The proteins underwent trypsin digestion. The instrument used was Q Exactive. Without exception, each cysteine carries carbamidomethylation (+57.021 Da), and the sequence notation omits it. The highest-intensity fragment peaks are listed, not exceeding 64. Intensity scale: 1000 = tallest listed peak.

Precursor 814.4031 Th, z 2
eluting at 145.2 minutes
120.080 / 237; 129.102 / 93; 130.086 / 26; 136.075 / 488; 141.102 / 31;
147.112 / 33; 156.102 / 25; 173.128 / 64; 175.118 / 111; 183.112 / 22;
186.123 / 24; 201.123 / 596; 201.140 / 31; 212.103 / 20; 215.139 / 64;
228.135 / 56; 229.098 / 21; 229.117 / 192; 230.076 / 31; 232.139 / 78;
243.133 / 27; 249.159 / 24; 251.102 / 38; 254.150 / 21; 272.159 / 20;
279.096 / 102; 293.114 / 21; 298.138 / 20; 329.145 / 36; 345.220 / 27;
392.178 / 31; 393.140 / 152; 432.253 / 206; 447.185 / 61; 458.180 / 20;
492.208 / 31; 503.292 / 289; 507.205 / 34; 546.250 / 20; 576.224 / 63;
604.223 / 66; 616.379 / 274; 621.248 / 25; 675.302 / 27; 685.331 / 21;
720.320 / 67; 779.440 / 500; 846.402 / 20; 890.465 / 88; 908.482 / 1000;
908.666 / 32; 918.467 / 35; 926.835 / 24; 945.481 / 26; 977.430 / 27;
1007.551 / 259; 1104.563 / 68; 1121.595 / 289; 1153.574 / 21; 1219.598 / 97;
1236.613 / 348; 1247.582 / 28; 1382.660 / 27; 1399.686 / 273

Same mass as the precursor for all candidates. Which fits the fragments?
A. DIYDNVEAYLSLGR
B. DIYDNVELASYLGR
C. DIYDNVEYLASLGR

C, DIYDNVEYLASLGR.

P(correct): 0.99
Interpreted peaks:
- 175.118: y1 +R
- 232.139: y2 +G
- 345.220: y3 +L
- 432.253: y4 +S
- 503.292: y5 +A
- 616.379: y6 +L
- 779.440: y7 +Y
- 908.482: y8 +E
- 1007.551: y9 +V
- 1121.595: y10 +N
- 1236.613: y11 +D
- 1399.686: y12 +Y
- 229.117: b2 +DI
- 392.178: b3 +Y
- 507.205: b4 +D
- 621.248: b5 +N
- 720.320: b6 +V
- 890.465: y8-H2O
- 1104.563: y10-NH3
- 1219.598: y11-NH3
- 1382.660: y12-NH3
- 604.223: b5-NH3
- 201.123: a2
- 230.076: internal DN
- 251.102: internal YD-CO
- 254.150: internal LAS-H2O
- 272.159: internal LAS
- 279.096: internal YD
- 293.114: internal EY
- 329.145: internal DNV
- 393.140: internal YDN
- 492.208: internal YDNV
- 136.075: immonium Y